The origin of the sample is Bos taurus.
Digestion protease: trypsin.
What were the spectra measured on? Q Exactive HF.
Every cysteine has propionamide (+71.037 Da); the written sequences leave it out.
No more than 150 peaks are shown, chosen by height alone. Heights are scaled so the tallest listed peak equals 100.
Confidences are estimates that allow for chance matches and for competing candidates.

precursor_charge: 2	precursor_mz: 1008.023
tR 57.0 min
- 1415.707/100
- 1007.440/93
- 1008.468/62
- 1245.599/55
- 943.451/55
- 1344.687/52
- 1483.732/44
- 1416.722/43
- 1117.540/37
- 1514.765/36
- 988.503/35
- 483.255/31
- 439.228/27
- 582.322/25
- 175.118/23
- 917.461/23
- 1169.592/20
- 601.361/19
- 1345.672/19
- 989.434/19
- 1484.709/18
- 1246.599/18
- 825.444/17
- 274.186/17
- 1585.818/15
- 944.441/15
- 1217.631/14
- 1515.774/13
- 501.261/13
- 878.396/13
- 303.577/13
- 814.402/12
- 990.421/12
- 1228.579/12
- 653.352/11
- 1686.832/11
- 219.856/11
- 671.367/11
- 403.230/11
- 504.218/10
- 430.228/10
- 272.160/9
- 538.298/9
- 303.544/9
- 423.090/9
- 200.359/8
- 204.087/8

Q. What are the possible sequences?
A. GTGLTAVAVQEANSDVVEVR
Conf.: confident, 99%

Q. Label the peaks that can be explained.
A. {"175.118": "y1", "272.160": "internal TGL", "274.186": "y2", "403.230": "y3", "430.228": "b5", "483.255": "b6-H2O", "501.261": "b6", "582.322": "b7-H2O", "601.361": "y5", "653.352": "b8-H2O", "671.367": "b8", "917.461": "y8", "988.503": "y9", "1117.540": "y10", "1228.579": "y11-NH3", "1245.599": "y11", "1246.599": "y11 M+1", "1344.687": "y12", "1415.707": "y13", "1416.722": "y13 M+1", "1514.765": "y14", "1515.774": "y14 M+1", "1585.818": "y15", "1686.832": "y16"}